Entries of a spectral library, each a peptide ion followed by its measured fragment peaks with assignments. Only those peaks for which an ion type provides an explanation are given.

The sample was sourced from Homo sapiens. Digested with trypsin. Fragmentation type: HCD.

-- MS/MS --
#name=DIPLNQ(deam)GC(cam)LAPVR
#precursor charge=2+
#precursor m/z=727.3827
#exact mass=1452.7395
|peak_mz|Intensity %|assignment|
|:---|:---|:---|
|133.044|8|C(cam) immonium|
|175.120|32|y1+|
|201.125|58|a2+|
|229.120|12|b2+|
|325.190|23|internal-PLN|
|326.169|10|b3+|
|354.217|5|y3-NH3+|
|371.242|48|y3+|
|442.281|27|y4+|
|454.233|14|internal-PLNQ(deam)|
|555.367|12|y5+|
|604.815|11|y11-NH3++|
|605.316|13|y11-NH3++ M+1|
|613.325|81|y11++|
|613.826|100|y11++ M+1|
|715.398|12|y6+|
|718.369|7|p-H2O++|
|772.418|38|y7+|
|901.466|20|y8+|
|1015.504|52|y9+|
|1128.592|13|y10+|
|1225.641|16|y11+|
Match confidence: almost certain, 98%

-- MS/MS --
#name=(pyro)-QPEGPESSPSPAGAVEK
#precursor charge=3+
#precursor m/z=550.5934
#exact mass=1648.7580
|peak_mz|Intensity %|assignment|
|:---|:---|:---|
|127.087|4|internal-GP-CO|
|129.102|4|y1-H2O+|
|130.086|4|y1-NH3+|
|141.102|6|internal-PA-CO|
|147.113|7|y1+|
|155.081|6|internal-GP|
|157.097|10|internal-SP-CO|
|169.097|5|internal-PA|
|181.097|18|a2+|
|185.092|12|internal-SP|
|187.071|12|internal-EG|
|199.108|7|internal-PE-CO|
|209.092|35|b2+|
|226.119|7|internal-PAG|
|227.103|41|internal-PE|
|256.130|3|internal-SPA|
|258.145|6|y2-H2O+|
|266.114|7|internal-PEG-H2O|
|276.155|6|y2+|
|284.124|13|internal-PEG|
|296.124|10|internal-PES-H2O|
|297.156|14|internal-PAGA|
|314.135|10|internal-PES|
|336.190|46|y7++|
|338.134|20|b3+|
|367.160|4|a4+|
|375.223|8|y3+|
|377.145|4|b4-H2O+|
|395.156|26|b4+|
|396.224|13|internal-PAGAV|
|401.165|4|internal-PESS|
|428.233|9|y9++|
|446.261|3|y4+|
|481.244|3|internal-PSPAGA|
|492.207|5|b5+|
|503.282|27|y5+|
|525.267|8|internal-PAGAVE|
|574.320|29|y6+|
|593.256|6|a6+|
|603.240|5|b6-H2O+|
|619.307|4|y13-H2O++|
|621.251|28|b6+|
|671.372|100|y7+|
|690.272|5|b7-H2O+|
|708.283|4|b7+|
|758.404|15|y8+|
|777.307|3|b8-H2O+|
|837.447|10|y9-H2O+|
|855.456|25|y9+|
|942.490|5|y10+|
|1029.522|8|y11+|
Match confidence: almost certain, 99%